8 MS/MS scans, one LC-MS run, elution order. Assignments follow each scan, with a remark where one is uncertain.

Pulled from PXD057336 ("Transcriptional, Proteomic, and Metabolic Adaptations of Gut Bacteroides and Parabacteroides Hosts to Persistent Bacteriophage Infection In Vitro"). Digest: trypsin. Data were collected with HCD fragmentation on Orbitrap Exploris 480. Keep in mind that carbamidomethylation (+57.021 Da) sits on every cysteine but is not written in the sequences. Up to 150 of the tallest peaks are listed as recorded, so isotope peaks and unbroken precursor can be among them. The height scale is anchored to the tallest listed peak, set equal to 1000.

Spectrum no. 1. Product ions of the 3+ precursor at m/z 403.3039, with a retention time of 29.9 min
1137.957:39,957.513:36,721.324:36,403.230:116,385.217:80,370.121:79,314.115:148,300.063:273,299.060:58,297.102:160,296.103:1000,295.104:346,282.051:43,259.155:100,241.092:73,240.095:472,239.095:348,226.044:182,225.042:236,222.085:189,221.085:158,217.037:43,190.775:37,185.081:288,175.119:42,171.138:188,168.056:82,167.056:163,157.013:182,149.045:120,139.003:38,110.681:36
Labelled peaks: no ion series assigned
Peptide candidates: no peptide assigned
Precursor neutral mass: 1206.890 Da

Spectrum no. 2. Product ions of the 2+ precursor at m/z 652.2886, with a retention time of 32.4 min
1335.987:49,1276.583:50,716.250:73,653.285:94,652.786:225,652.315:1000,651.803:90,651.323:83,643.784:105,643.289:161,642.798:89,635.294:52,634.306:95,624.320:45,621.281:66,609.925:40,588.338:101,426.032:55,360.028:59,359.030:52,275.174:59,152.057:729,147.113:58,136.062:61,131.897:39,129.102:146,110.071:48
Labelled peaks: no ion series assigned
Peptide candidates: no peptide assigned
Precursor neutral mass: 1302.563 Da

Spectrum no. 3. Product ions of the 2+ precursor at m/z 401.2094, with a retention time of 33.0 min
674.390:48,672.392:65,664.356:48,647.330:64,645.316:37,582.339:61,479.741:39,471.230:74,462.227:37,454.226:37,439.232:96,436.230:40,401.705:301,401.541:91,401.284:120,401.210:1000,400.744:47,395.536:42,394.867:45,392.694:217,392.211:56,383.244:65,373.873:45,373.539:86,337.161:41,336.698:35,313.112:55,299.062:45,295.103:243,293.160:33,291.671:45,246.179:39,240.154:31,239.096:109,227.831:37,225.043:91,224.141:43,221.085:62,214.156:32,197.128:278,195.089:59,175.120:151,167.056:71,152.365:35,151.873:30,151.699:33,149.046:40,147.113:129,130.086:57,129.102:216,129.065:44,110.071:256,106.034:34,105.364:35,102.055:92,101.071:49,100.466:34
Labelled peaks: no ion series assigned
Peptide candidates: no confident match
Precursor neutral mass: 800.404 Da

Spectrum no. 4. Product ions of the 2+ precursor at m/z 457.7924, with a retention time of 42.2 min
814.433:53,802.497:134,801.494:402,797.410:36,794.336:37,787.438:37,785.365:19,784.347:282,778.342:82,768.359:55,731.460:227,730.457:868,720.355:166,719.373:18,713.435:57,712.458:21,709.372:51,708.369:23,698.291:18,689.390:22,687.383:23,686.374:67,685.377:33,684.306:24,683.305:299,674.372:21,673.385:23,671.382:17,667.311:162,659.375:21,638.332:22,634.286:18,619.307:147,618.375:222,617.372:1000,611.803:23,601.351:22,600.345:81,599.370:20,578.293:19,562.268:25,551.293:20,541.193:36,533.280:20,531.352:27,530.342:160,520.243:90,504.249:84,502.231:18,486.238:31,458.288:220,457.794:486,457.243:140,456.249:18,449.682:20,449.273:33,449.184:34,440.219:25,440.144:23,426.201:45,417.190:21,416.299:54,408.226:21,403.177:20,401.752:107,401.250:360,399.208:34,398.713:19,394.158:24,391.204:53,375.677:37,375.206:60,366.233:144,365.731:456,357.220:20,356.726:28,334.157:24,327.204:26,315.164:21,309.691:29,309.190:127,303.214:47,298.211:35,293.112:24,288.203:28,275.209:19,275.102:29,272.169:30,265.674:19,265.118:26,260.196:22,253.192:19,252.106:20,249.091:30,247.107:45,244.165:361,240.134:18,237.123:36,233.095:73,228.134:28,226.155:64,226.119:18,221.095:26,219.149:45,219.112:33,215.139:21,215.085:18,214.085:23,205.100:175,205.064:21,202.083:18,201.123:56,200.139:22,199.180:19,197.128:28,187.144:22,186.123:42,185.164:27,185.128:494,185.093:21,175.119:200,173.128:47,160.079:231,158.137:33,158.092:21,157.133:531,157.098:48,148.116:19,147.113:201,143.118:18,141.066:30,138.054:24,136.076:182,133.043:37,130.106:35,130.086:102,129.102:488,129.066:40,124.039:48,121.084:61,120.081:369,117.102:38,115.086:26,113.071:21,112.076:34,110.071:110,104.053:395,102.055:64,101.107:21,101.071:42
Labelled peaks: y5 (617.372) | y6 (730.457) | a2 (157.133) | b2 (185.128) | p²⁺ (457.794) | y6²⁺ (365.731) | y7 (801.494) | y7²⁺ (401.250) | y6 isotope (731.460) | y5 isotope (618.375) | y1 (175.119) | y4 (530.342) | y6²⁺ isotope (366.233) | y7 isotope (802.497) | y5²⁺ (309.190) | y7²⁺ isotope (401.752) | y5-NH3 (600.345) | y6-NH3 (713.435) | int(IS) (201.123) | y3 (416.299) | int(IS-CO) (173.128) | y2 (303.214) | b3 (298.211) | a2 isotope (158.137) | y5²⁺ isotope (309.691) | int(NL) (228.134) | y6-H2O²⁺ (356.726) | int(NL-CO) (200.139) | y5-NH3 isotope (601.351) | K immonium (101.107) | y1-NH3 (158.092) | int(ISN) (315.164) | y6-NH3²⁺ (357.220) | y4²⁺ (265.674) | int(SN) (202.083)
Peptide candidates: {"LAISNLKR": "95%"}
Molecular formula: C40H75N13O11 | Matched intensity: 48% | Bonds covered: 7 of 7 | Precursor neutral mass: 913.570 Da
Probable second peptide in the scan: M(+15.99)TYEMPK (2+, m/z 458.20): y1 (147.113) | y2 (244.165) | b2 (249.091) | y3 (375.206) | y4 (504.249) | b4 (541.193) | y5 (667.311) | y6 (768.359)

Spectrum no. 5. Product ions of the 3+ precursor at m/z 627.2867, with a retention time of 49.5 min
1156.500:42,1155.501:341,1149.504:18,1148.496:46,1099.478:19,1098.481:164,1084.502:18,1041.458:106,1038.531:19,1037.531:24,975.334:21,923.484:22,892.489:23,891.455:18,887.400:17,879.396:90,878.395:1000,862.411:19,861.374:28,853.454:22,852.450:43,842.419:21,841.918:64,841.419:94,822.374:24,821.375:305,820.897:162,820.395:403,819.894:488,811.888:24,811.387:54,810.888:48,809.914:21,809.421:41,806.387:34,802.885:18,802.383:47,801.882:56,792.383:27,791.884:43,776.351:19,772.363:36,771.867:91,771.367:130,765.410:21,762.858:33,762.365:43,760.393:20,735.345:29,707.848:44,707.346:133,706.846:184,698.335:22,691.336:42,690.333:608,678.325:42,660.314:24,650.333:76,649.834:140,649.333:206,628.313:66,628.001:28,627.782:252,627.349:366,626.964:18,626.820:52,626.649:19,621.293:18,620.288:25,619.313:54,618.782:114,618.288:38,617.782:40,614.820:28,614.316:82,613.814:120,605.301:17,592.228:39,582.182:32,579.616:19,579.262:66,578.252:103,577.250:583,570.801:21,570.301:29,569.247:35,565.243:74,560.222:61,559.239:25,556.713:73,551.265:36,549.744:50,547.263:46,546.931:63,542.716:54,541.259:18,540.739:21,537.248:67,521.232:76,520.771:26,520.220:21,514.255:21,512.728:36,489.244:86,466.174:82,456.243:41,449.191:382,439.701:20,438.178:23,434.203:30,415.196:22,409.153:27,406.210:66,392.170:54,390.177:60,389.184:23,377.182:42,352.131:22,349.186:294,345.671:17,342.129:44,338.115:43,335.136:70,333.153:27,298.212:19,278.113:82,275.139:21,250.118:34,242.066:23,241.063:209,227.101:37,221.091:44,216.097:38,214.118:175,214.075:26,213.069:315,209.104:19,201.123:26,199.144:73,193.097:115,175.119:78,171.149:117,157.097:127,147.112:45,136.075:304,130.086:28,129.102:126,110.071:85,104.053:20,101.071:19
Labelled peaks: no ion series assigned
Peptide candidates: no confident match
Precursor neutral mass: 1878.838 Da
A peptide near this m/z would explain some peaks: VGGYGMIQGGCR (2+, m/z 627.79): b2 (157.097) | y1 (175.119) | b3 (214.118) | b4 (377.182) | y3 (392.170) | b5 (434.203) | y4 (449.191) | b6 (565.243) | y5 (577.250) | b7 (678.325) | y6 (690.333) | b8 (806.387) | y7 (821.375) | y8 (878.395) | y9 (1041.458) | y10 (1098.481) | y11 (1155.501)

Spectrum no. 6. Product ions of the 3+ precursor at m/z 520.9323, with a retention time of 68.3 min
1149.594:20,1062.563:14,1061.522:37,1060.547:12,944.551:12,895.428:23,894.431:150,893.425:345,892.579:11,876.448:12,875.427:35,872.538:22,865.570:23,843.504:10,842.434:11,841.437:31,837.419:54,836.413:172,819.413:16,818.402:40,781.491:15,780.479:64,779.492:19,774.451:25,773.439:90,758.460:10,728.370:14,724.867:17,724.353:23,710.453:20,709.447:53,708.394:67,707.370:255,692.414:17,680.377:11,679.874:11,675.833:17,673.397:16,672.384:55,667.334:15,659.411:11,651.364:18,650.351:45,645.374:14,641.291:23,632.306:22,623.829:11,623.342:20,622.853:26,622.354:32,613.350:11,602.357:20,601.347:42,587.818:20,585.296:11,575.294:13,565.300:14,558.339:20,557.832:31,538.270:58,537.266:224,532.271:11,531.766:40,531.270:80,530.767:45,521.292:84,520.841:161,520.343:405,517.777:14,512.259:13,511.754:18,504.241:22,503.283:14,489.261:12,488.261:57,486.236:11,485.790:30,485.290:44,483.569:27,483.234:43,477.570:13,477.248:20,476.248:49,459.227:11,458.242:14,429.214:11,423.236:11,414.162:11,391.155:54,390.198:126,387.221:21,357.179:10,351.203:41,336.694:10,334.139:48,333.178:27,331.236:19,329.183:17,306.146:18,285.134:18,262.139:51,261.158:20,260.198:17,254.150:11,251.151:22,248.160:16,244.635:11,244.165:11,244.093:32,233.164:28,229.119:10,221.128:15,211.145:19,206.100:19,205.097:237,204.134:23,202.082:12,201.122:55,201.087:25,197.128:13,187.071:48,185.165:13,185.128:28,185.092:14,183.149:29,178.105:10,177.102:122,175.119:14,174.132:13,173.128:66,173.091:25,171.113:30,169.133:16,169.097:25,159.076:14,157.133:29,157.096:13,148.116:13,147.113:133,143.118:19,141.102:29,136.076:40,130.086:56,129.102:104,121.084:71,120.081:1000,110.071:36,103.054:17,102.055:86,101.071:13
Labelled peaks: no ion series assigned
Peptide candidates: unidentified
Precursor neutral mass: 1559.775 Da
A peptide near this m/z would explain some peaks: FGEGIFGADK (2+, m/z 520.76): y1 (147.113) | b2 (205.097) | y2 (262.139) | y3 (333.178) | b3 (334.139) | y4 (390.198) | y5 (537.266) | y6 (650.351) | y7 (707.370) | y8 (836.413)

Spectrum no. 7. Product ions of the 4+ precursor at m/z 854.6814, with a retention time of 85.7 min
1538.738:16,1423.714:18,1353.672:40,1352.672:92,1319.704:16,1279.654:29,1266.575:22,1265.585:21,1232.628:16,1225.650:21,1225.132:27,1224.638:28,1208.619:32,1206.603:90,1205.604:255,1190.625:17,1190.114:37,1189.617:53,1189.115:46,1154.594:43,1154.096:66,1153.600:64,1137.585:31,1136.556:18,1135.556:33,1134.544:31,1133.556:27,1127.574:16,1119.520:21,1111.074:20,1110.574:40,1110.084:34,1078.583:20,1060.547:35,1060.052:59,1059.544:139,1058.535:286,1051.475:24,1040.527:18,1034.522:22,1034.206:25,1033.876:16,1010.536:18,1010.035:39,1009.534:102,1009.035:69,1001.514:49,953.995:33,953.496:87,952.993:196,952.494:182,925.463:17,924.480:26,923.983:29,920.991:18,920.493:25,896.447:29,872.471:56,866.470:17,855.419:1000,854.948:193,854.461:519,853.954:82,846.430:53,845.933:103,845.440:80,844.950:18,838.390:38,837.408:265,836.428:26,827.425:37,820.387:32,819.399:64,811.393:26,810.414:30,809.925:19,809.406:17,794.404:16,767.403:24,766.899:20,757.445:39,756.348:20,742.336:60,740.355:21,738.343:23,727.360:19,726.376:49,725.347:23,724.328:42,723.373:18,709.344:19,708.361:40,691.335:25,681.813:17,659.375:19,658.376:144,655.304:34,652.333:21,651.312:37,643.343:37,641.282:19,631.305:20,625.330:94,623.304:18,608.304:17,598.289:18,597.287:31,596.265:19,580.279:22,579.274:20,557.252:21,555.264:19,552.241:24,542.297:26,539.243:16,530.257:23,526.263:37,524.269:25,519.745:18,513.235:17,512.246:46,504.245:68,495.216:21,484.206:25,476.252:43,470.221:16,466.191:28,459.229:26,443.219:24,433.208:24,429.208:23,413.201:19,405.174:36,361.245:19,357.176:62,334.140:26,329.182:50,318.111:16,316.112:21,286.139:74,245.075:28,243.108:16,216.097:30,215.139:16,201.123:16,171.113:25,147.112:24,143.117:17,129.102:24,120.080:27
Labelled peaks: no ion series assigned
Peptide candidates: none found
Precursor neutral mass: 3414.696 Da
A peptide near this m/z would explain some peaks: EDAPAIQNQAASTTLGDIDALAALKEQM(+15.99)EAGKK (4+, m/z 854.43): y1 (147.112) | b2 (245.075) | b3 (316.112) | b5 (484.206) | b6 (597.287) | b7 (725.347) | y12 (1319.704)

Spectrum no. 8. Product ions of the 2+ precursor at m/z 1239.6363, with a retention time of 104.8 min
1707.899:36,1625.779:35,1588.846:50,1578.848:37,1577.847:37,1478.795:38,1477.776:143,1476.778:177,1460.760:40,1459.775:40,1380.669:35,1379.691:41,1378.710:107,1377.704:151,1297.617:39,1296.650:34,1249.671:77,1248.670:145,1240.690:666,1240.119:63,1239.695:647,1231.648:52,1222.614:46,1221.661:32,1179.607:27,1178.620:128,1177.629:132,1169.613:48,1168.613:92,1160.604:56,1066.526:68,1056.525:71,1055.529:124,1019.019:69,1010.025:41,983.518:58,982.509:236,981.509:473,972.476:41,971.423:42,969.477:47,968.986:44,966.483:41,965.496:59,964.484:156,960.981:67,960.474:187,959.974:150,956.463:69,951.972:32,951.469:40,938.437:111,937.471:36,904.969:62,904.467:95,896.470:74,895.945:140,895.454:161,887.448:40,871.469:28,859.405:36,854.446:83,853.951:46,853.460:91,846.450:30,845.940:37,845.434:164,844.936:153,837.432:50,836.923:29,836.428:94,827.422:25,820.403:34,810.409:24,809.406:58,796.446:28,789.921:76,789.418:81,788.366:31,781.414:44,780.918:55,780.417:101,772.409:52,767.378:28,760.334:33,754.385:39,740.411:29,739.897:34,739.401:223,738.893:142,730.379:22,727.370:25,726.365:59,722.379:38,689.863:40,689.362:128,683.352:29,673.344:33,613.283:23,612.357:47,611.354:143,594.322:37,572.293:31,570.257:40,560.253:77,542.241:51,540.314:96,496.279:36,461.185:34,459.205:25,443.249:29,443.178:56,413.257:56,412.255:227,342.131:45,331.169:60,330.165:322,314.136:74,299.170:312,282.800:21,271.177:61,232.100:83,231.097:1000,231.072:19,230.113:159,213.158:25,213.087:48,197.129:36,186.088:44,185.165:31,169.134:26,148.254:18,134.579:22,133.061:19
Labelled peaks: no ion series assigned
Peptide candidates: no confident match
Precursor neutral mass: 2477.258 Da